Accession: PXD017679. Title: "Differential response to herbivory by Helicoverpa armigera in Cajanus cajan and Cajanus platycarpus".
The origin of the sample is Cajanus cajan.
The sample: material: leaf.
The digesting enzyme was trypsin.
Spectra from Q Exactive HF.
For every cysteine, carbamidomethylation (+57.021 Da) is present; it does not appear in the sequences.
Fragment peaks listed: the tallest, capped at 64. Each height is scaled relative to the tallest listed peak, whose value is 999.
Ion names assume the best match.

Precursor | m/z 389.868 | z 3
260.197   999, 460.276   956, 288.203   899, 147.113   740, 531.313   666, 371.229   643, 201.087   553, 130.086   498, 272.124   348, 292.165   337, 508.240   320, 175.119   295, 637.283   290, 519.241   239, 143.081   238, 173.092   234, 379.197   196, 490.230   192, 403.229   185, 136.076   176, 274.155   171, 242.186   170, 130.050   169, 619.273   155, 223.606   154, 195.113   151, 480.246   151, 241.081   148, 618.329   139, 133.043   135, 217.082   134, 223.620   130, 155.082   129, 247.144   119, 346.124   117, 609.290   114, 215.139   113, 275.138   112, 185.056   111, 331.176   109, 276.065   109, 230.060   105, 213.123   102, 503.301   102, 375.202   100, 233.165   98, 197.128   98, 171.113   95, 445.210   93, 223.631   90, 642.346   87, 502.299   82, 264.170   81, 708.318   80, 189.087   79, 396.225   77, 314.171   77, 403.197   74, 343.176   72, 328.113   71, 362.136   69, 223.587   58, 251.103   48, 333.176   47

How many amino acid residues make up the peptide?
The peptide has 10 residues.

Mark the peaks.
147.113 y1 +K, 260.197 y2 +L, 460.276 y4 +AE, 531.313 y5 +A, 292.165 b2 +KY, 379.197 b3 +S, 508.240 b4 +E, 637.283 b5 +E, 708.318 b6 +A, 130.086 y1-17, 242.186 y2-18, 371.229 y3-18, 642.346 y6-18, 274.155 b2-18, 275.138 b2-17, 490.230 b4-18, 619.273 b5-18, 264.170 a2, 480.246 a4, 609.290 a5, 143.081 internal AA, 173.092 internal EA-28, 189.087 internal SE-28, 201.087 internal EA, 217.082 internal SE, 251.103 internal YS, 272.124 internal EAA, 314.171 internal AEL, 328.113 internal SEE-18, 346.124 internal SEE, 136.076 Y immonium

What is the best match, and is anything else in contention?
KYSEEAAELK (confidence 99%)